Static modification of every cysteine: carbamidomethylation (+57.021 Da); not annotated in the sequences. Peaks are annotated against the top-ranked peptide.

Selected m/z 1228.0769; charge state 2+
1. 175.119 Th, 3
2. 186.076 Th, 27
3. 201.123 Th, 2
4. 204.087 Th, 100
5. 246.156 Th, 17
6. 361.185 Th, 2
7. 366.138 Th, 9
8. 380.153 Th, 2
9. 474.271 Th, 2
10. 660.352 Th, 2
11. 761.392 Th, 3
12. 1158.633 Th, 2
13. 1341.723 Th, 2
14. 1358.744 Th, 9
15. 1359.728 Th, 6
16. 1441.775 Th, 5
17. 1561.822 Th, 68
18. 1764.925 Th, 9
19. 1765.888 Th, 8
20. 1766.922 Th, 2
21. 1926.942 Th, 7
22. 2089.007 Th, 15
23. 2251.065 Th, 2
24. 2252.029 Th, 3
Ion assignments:
ion	m/z
y1	175.119
ox HexNAc-H2O	186.076
b2	201.123
ox HexNAc	204.087
y2	246.156
y3	361.185
ox HexHexNAc	366.138
y4	474.271
y5	660.352
y6	761.392
y10	1158.633
Y0	1358.744
Y1	1561.822
Y2	1764.925
Y3	1926.942
Y4	2089.007
Y5	2251.065
Likeliest peptide: TVALN[+1095.3966]VTWIDAR selected as M+1
P(correct): 0.90
Elemental formula: C103H168N20O48
Theoretical neutral mass: 2453.1320 Da
Intensity explained: 91%
Observed mass: 2454.139 Da (M+1 peak)

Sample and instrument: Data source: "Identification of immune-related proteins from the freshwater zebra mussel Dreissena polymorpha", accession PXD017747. Species: Dreissena polymorpha. The proteins had been digested by trypsin. Mass spectrometer: Q Exactive HF.